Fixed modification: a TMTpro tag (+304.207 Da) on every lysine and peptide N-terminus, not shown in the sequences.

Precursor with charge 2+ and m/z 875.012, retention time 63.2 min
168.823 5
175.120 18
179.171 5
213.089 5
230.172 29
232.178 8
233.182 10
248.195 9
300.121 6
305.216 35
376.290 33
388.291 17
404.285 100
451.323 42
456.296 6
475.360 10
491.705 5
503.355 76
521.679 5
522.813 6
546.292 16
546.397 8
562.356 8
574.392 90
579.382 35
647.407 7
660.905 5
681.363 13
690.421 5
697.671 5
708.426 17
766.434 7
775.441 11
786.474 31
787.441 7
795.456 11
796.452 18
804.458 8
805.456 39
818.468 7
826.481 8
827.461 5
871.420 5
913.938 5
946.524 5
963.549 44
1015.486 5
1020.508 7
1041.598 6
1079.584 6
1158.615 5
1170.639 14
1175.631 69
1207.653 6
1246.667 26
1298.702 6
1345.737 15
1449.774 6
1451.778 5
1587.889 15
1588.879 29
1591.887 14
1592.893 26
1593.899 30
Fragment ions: 451.323 is y1, 579.382 is y2, 708.426 is y3, 963.549 is y6, 1175.631 is y8, 1246.667 is y9, 1345.737 is y10, 404.285 is b1, 503.355 is b2, 574.392 is b3, 786.474 is b5, 1041.598 is b8, 1170.639 is b9, 1298.702 is b10, 562.356 is y2-NH3, 690.421 is y3-H2O, 946.524 is y6-NH3, 376.290 is a1, 475.360 is a2, 546.397 is a3, 213.089 is int(PD), 300.121 is int(PDS), 305.216 is tag ion
Potential peptides:
1. VVAPDSPAEQK, probability 99%
Chemical formula: C65[13C]14H131N15[15N]4O24
Cleavages seen: 7 of 10
Protein: Pecanex-like protein 2 (Pcnx2, Q5DU28)
Order taken from the database: P4-D5, S6-A8

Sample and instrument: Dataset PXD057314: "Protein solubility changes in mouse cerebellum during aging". Source organism: Mus musculus. Recorded for this sample: run type: fraction series; material: cerebellum; fraction: 64. The protease here was trypsin. Instrument = Orbitrap Exploris 480; fragmentation = HCD.